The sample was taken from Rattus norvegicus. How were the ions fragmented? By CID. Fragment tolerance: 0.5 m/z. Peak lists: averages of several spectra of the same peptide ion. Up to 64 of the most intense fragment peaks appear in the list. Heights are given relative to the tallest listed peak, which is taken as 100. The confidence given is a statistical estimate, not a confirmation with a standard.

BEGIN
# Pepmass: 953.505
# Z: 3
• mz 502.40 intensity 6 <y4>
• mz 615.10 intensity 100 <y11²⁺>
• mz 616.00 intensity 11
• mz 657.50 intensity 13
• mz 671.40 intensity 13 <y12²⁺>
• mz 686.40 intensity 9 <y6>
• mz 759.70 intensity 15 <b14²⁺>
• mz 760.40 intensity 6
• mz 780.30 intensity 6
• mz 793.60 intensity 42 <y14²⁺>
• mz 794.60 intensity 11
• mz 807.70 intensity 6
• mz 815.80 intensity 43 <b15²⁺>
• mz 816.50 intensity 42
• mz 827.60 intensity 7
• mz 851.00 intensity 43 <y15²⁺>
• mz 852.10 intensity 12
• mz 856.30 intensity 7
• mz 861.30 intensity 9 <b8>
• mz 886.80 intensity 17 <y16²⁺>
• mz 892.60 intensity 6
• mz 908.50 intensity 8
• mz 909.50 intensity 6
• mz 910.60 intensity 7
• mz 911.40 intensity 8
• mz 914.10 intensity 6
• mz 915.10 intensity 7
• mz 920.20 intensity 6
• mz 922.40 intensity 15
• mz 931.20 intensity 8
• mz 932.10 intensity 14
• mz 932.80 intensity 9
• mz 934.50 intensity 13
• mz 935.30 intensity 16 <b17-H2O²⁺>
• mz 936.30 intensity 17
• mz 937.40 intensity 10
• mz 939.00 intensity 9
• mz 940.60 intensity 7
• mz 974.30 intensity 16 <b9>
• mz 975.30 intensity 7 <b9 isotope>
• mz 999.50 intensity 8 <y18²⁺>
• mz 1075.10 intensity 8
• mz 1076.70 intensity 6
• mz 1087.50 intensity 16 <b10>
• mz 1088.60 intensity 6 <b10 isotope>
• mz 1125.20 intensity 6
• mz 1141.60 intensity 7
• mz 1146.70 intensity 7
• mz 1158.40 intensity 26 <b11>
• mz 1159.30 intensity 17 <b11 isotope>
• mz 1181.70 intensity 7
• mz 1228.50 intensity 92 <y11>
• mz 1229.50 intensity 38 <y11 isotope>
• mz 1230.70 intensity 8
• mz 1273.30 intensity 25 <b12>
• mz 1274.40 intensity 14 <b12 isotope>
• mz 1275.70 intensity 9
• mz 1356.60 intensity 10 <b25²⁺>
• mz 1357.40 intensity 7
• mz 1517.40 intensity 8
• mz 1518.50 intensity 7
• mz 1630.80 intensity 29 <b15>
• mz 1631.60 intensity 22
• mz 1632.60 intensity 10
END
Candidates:
#1 LQNSGFDVILADPFIPC[+57.0215]GDLLAEILK - strong, 90%
Chemical formula: C131H208N30O39S
Order not shown by the fragments: L1-V8, P13-F14, P16-L20, L21-A22, E23-L25